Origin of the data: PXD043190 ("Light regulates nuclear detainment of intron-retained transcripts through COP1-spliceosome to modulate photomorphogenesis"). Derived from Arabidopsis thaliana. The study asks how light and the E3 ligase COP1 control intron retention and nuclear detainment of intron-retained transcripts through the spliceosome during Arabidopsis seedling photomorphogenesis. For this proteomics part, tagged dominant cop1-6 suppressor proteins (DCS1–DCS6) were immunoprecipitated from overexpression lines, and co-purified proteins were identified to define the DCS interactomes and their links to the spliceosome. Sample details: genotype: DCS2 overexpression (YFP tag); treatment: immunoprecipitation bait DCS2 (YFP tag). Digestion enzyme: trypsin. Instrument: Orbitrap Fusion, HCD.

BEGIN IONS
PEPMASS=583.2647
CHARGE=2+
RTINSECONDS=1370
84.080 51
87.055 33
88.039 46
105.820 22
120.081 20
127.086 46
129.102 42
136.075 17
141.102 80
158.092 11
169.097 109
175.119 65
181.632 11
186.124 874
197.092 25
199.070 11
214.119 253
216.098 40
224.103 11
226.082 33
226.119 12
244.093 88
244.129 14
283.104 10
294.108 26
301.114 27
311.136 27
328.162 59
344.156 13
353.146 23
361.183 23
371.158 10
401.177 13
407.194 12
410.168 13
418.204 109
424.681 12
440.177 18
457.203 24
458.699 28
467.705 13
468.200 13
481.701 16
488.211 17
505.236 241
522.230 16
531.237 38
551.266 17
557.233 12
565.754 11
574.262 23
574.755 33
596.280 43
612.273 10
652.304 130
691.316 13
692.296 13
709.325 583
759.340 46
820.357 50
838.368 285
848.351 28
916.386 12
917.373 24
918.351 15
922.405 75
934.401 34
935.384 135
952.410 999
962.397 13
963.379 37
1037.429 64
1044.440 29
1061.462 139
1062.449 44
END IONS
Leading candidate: NVNEGFSGGER
P(correct): 99%
Formula: C47H72N16O19
Calculated mass: 1164.5160 Da
Bond coverage: 8 of 10
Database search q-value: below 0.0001
Observed mass: 1164.515 Da
Order taken from the database: N1-V2, G9-E10
Peaks accounted for:
ion	m/z
y1	175.119
y3	361.183
y4	418.204
y5	505.236
y6	652.304
y7	709.325
y8	838.368
y9	952.410
b2	214.119
b3	328.162
b4	457.203
y1-NH3	158.092
y3-NH3	344.156
y4-NH3	401.177
y5-NH3	488.211
y7-H2O	691.316
y7-NH3	692.296
y8-H2O	820.357
y9-H2O	934.401
y9-NH3	935.384
y9-H2O 2+	467.705
y9-NH3 2+	468.200
b2-NH3	197.092
b3-NH3	311.136
b4-NH3	440.177
a1	87.055
a2	186.124
precursor-H2O 2+	574.262
precursor-NH3 2+	574.755
internal NE-CO	216.098
internal NE-H2O	226.082
internal NE	244.093
internal NEG-H2O	283.104
internal NEG	301.114
F immonium	120.081